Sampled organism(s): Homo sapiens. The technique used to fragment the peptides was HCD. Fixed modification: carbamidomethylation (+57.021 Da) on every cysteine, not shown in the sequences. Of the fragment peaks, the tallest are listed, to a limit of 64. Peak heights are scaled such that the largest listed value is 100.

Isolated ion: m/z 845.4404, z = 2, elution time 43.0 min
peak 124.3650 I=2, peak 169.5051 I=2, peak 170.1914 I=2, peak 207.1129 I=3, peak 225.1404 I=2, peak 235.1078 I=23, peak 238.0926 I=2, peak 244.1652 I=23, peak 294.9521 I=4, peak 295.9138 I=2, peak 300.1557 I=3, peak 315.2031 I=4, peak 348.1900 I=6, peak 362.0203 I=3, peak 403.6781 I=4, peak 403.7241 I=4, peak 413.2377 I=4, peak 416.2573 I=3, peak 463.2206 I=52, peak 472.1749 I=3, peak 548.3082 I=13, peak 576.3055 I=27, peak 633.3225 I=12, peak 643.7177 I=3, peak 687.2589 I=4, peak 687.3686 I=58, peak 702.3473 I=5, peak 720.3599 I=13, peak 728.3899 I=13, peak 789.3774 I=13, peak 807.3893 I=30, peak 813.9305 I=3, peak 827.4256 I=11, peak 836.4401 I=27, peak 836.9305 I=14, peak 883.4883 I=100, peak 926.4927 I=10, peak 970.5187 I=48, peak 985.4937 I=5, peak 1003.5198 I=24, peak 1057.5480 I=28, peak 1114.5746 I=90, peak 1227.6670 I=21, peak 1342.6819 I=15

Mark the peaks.
y2 +PK (244.1652), y3 +A (315.2031), y4 +T (416.2573), y7 +PSS (687.3686), y9 +PV (883.4883), y10 +S (970.5187), y11 +S (1057.5480), y12 +G (1114.5746), y13 +L (1227.6670), y14 +D (1342.6819), y15^2+ +L (728.3899), b2 +YA (235.1078), b3 +L (348.1900), b4 +D (463.2206), b5 +L (576.3055), b6 +G (633.3225), b7 +S (720.3599), b8 +S (807.3893), b10 +PV (1003.5198), b7-H2O (702.3473), b8-H2O (789.3774), b10-H2O (985.4937), a2 (207.1129), a5 (548.3082), parent-H2O^2+ (836.4401), parent-NH3^2+ (836.9305), int ALD (300.1557), int ALDL (413.2377)

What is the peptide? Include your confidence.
{"YALDLGSSPVPSSTAPK": "high, 99%"}

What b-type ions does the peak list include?
b2, b3, b4, b5, b6, b7, b8 and b10.